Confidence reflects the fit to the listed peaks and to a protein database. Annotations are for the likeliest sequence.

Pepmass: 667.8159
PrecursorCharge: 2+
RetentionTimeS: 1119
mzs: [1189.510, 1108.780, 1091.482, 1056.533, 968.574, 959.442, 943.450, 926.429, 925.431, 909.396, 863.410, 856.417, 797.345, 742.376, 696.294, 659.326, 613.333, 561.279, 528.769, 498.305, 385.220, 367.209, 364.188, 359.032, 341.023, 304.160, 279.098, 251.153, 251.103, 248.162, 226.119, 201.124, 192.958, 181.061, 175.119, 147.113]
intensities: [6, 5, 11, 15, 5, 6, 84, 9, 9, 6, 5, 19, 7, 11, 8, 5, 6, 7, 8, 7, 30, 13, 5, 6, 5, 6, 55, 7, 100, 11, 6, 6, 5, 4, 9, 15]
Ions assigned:
147.113 y_1
201.124 int. IS
248.162 y_2
251.103 a_2
251.153 int. IH
279.098 b_2
364.188 a_3
367.209 y_3-H2O
385.220 y_3
498.305 y_4
528.769 y_9 2+
613.333 y_5
742.376 y_6
856.417 y_7
925.431 y_8-H2O
926.429 y_8-NH3
943.450 y_8
1056.533 y_9
Best match: DYISNEDIHTK
Certainty: 0.99
Modified residues: none; Chemical formula: C57H87N15O22; Calculated mass: 1333.6150 Da; Mass error: +1.7 ppm; Intensity explained: 78%; Bonds covered: 9 of 10; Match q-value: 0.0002; Observed mass: 1333.617 Da; Order not shown by the fragments: D1-Y2

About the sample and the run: Sample details: organism: Plasmodium falciparum; strain: NF54; extract: streptavidin pull-down of biotinylated proteins; method: nanoLC-MS/MS Orbitrap Exploris 480 DDA positive mode. Proteolysis was carried out with trypsin. The experiment used HCD for fragmentation.